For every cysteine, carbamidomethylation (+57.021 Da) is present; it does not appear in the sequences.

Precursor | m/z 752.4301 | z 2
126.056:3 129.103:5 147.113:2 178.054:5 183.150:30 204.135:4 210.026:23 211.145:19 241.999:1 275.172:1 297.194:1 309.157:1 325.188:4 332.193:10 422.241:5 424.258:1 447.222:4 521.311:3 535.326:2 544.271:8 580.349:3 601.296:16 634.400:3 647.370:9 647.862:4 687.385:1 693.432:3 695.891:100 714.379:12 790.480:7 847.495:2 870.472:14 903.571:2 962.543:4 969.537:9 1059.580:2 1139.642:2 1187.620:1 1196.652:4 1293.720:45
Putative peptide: LPPGGIVGVIGPN[Deamidated]GAGK, 0.99
Mods: deamidation on N13
Calculated monoisotopic mass: 1502.8457 Da
Error: -0.0 ppm
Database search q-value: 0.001
Neutral mass: 1502.846 Da
Peak labels:
126.056 3 unassigned
129.103 5 y1-18
147.113 2 y1
178.054 5 unassigned
183.150 30 a2
204.135 4 y2
210.026 23 unassigned
211.145 19 b2
241.999 1 unassigned
275.172 1 y3
297.194 1 unassigned
309.157 1 internal-PPGG
325.188 4 internal-PGGI
332.193 10 y4
422.241 5 b5
424.258 1 internal-PGGIV
447.222 4 y5
521.311 3 internal-PPGGIV
535.326 2 b6
544.271 8 y6
580.349 3 unassigned
601.296 16 y7
634.400 3 b7
647.370 9 y15(2+)
647.862 4 unassigned
687.385 1 y16-17(2+)
693.432 3 unassigned
695.891 100 y16(2+)
714.379 12 y8
790.480 7 b9
847.495 2 unassigned
870.472 14 y10
903.571 2 b10
962.543 4 unassigned
969.537 9 y11
1059.580 2 unassigned
1139.642 2 y13
1187.620 1 unassigned
1196.652 4 unassigned
1293.720 45 y15

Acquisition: enzyme=trypsin. Instrument: Q Exactive.